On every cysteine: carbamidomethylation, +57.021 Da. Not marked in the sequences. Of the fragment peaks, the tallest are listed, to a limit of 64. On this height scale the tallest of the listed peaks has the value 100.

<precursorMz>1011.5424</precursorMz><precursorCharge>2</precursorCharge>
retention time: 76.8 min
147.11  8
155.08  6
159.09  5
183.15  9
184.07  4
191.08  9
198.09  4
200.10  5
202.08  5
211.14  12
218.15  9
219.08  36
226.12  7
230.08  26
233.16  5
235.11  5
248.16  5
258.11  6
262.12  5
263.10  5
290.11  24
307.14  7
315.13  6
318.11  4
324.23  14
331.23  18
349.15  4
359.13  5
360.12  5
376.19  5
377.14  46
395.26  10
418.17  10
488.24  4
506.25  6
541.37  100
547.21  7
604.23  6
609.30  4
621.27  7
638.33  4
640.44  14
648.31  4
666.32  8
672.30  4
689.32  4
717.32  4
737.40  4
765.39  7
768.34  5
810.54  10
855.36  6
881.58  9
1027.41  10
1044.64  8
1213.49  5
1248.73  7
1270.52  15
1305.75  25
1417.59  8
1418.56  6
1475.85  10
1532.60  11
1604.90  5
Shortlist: {"M(ox)AAQEGIGGFYAGLVPILAK": "confident"}
Mods: oxidation on M1; Molecular formula: C93H148N22O26S; Calculated monoisotopic mass: 2021.0656 Da; Explained intensity: 62%; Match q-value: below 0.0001; Source protein: Mitochondrial phosphate carrier protein (PTTT1_LOCUS47326, A0A8J9SF90); Protein positions: 109-128; Organism: Phaeodactylum tricornutum; Precursor neutral mass: 2021.070 Da; Order not shown by the fragments: M1-A2, G9-F10, G13-L14, P16-I17
Peak labels: [(541.37, "y5"), (219.08, "b2"), (1305.75, "y13"), (290.11, "b3"), (331.23, "y3"), (640.44, "y6"), (324.23, "internal PIL"), (211.14, "internal PI"), (810.54, "y8"), (418.17, "b4"), (395.26, "internal PILA"), (1475.85, "y15"), (218.15, "y2"), (191.08, "a2"), (881.58, "y9"), (183.15, "internal PI-CO"), (1044.64, "y10"), (147.11, "y1"), (226.12, "b3-CH4SO"), (547.21, "b5"), (1248.73, "y12"), (604.23, "b6"), (258.11, "internal QE"), (315.13, "internal QEG"), (155.08, "b2-CH4SO"), (200.10, "internal AQ"), (235.11, "internal YA"), (262.12, "a3"), (1604.90, "y16"), (717.32, "b7"), (689.32, "a7")]

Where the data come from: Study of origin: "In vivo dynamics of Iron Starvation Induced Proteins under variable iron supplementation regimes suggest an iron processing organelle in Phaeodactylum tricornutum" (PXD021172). The origin of the sample is Phaeodactylum tricornutum. Sample details: material: cells. Proteolysis was carried out with trypsin. The experiment used Q Exactive Plus as its mass spectrometer.